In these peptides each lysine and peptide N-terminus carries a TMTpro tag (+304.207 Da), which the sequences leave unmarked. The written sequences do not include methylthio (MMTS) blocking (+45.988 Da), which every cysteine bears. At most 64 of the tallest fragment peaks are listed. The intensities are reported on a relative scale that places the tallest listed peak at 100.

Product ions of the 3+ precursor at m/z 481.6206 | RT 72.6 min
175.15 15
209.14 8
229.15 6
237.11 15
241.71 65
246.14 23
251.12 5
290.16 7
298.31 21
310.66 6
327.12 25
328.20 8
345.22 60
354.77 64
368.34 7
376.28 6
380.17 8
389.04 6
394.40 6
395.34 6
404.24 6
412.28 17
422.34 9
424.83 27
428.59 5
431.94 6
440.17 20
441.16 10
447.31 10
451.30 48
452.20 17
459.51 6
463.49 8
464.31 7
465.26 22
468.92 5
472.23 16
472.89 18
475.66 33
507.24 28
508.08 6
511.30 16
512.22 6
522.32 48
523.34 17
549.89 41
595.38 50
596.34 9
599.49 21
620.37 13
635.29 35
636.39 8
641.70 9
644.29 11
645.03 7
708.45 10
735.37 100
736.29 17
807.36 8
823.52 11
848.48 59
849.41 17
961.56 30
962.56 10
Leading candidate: AMLDLLHVAR
P(correct): 0.99
Elemental formula: C58[13C]7H112N16[15N]2O16S
Monoisotopic mass: 1441.8400 Da
Mass error: -0.0 ppm
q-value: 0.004
Neutral mass: 1441.840 Da
Order not fixed by the main ion series: none
Peak assignments: y1 175.15, y2 246.14, y3 345.22, y4 2+ 241.71, y5 595.38, y5 2+ 298.31, y6 708.45, y6 2+ 354.77, y6 3+ 237.11, y7 823.52, y7 2+ 412.28, y8 2+ 468.92, b1 376.28, b2 507.24, b3 620.37, b4 735.37, b5 848.48, b5 2+ 424.83, b6 961.56, b7 2+ 549.89, b8 2+ 599.49, b9 2+ 635.29, y2-NH3 229.15, y3-H2O 327.12, y4-NH3 465.26, b6-H2O 2+ 472.23, precursor-H2O 3+ 475.66, b2 isotope 508.08, y5 isotope 596.34, b4 isotope 736.29, b5 isotope 849.41, b6 isotope 962.56

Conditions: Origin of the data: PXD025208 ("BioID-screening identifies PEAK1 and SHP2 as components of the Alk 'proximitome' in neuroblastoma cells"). Source species: Homo sapiens. Experimental condition: strain: neuroblastoma cell line expressing inducible ALK-BirA*; material: cells; extract: streptavidin pull-down of biotinylated proteins. Digestion of the proteins employed trypsin. MS/MS on Orbitrap Fusion Lumos, fragmentation by CID. Low-resolution MS/MS; allow 0.5 m/z on fragment masses.